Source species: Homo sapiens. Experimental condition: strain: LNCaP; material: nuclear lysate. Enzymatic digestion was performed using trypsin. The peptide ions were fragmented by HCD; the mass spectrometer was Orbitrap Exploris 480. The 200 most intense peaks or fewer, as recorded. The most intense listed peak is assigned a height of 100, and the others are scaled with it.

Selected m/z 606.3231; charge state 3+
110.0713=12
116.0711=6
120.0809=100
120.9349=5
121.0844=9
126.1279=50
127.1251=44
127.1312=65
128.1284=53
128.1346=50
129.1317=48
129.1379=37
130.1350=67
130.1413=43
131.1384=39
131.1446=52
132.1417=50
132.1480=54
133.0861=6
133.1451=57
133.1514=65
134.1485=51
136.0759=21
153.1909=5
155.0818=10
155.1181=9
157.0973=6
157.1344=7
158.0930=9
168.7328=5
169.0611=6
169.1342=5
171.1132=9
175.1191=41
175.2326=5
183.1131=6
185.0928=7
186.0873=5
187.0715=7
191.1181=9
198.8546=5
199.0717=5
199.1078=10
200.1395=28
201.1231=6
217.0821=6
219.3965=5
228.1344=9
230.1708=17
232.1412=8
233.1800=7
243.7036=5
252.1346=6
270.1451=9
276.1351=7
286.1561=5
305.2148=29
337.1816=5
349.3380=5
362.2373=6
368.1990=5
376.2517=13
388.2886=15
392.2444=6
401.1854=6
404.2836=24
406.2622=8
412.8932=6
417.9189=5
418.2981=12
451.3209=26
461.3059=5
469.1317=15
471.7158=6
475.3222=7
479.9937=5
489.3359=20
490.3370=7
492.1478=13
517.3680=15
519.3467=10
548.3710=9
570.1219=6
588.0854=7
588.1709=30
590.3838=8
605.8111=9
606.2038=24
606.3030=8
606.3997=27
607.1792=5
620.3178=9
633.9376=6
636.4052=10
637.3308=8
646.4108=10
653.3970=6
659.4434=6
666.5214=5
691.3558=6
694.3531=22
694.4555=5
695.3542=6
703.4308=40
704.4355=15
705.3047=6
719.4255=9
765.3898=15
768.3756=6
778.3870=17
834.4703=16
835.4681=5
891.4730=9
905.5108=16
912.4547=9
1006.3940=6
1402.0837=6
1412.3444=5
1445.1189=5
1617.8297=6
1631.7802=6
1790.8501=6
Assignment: [TMTpro]-VLEGMAFAGFVSER
Estimated confidence: confident
Formula: C76[13C]7H130N18[15N]2O23S
Monoisotopic mass: 1815.9514 Da
Precursor mass error: -2.2 ppm
Intensity explained: 62%
Protein: Myotubularin-related protein 5 (SBF1, O95248)
Location: 420-433
Protein's organism: Homo sapiens
Peak assignments:
mz,ion
175.1191,y1
637.3308,y5
694.3531,y6
765.3898,y7
912.4547,y8
404.2836,b1
517.3680,b2
646.4108,b3
703.4308,b4
834.4703,b5
905.5108,b6
158.0930,y1-17
276.1351,int FAG
120.0809,immonium F
305.2148,intact tag
126.1279,reporter ion
127.1251,reporter ion
127.1312,reporter ion
128.1284,reporter ion
128.1346,reporter ion
129.1317,reporter ion
129.1379,reporter ion
130.1350,reporter ion
130.1413,reporter ion
131.1384,reporter ion
131.1446,reporter ion
132.1417,reporter ion
132.1480,reporter ion
133.1451,reporter ion
133.1514,reporter ion
134.1485,reporter ion
121.0844,immonium F iso1
695.3542,y6 iso1
704.4355,b4 iso1
835.4681,b5 iso1